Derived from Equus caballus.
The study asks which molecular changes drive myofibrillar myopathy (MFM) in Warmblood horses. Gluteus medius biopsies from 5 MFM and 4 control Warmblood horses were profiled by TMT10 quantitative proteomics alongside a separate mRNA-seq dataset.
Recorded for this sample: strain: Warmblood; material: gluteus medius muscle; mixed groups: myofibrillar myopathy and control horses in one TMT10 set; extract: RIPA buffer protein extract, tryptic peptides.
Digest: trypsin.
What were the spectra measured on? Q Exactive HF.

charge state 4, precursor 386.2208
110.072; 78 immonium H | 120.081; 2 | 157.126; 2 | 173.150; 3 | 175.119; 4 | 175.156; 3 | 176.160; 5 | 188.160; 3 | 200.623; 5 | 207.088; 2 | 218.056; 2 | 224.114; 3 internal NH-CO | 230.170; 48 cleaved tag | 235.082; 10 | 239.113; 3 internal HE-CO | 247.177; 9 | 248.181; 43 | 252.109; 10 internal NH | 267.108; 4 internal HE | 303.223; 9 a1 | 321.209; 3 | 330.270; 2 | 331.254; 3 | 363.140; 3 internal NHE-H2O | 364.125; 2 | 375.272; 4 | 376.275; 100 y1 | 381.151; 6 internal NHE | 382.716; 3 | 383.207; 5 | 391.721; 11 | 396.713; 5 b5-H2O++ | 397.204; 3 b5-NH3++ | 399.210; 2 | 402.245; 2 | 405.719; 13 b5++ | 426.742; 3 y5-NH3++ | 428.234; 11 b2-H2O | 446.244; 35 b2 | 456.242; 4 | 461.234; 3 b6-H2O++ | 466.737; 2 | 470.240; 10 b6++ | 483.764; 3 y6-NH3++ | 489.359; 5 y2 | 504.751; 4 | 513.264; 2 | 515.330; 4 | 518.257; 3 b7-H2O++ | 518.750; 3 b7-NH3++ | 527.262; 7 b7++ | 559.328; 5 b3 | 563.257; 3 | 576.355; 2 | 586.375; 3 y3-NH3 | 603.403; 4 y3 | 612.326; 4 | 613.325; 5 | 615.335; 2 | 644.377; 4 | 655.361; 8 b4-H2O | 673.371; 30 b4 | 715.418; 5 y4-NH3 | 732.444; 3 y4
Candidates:
1) [TMT6plex]-TDLNHENLK[TMT6plex] [near certain]
Theoretical neutral mass: 1540.8615 Da
Error: -4.8 ppm
Share of listed intensity explained: 72%
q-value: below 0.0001